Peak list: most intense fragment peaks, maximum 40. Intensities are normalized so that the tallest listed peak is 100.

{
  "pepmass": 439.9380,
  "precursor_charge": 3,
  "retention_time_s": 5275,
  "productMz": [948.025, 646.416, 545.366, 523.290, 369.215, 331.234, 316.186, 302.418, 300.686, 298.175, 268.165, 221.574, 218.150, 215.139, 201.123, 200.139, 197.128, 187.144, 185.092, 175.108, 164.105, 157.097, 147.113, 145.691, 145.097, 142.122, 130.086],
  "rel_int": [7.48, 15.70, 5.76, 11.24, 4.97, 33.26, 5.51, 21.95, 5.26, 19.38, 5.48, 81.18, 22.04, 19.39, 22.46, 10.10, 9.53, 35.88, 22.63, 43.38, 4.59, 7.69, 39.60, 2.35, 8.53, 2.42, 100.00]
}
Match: TTLTAALTTILAK (0.99)
PTMs: none
Calculated monoisotopic mass: 1316.7915 Da
Intensity explained: 71%
Bonds covered: 6 of 12
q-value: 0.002
Measured neutral mass: 1316.792 Da
Order taken from the database: T1-L3, T4-L7, T9-I10
Labelled peaks:
ion	m/z
y1 +K	147.113
y2 +A	218.150
y3 +L	331.234
y5 +TI	545.366
y6 +T	646.416
b3 +TTL	316.186
y1-NH3	130.086
y2-H2O	200.139
y2-NH3	201.123
b2-H2O	185.092
b3-H2O	298.175
a2	175.108
int TL-CO	187.144
int TL-H2O	197.128
int TL	215.139

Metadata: enzyme=trypsin. Mass spectrometer used: Q Exactive.